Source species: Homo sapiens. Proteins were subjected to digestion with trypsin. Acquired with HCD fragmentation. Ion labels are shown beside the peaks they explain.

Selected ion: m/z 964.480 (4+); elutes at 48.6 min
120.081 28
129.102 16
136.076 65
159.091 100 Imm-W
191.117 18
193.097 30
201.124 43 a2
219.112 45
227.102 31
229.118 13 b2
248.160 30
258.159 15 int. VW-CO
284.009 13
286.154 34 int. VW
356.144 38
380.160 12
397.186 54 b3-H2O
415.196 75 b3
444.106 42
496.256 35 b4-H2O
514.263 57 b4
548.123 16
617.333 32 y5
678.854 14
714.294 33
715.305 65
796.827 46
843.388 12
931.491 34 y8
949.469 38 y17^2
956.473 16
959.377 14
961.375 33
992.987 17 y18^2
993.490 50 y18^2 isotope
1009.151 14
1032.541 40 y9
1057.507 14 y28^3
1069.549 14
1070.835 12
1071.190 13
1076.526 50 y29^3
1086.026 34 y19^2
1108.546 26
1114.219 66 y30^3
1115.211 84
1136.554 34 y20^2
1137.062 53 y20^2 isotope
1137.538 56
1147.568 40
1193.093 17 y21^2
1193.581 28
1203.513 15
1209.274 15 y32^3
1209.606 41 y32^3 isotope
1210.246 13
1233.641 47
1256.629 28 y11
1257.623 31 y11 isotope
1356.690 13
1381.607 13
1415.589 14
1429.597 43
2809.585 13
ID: EVWVIGEQGEDKVLTWSGQEEVVSHTSQVQLSNR as its M+1 isotope
Posterior probability: 85%
Modifications: none; Formula: C167H261N47O58; Monoisotopic mass: 3852.8919 Da; Intensity explained: 49%; Protein: Ubiquitin-conjugating enzyme E2 variant 3 (UEVLD, Q8IX04); Protein positions: 342-375; Residues whose order the peaks leave open: E1-V2, E7-V13, G18-V23, S24-H25, S27-V29, Q30-R34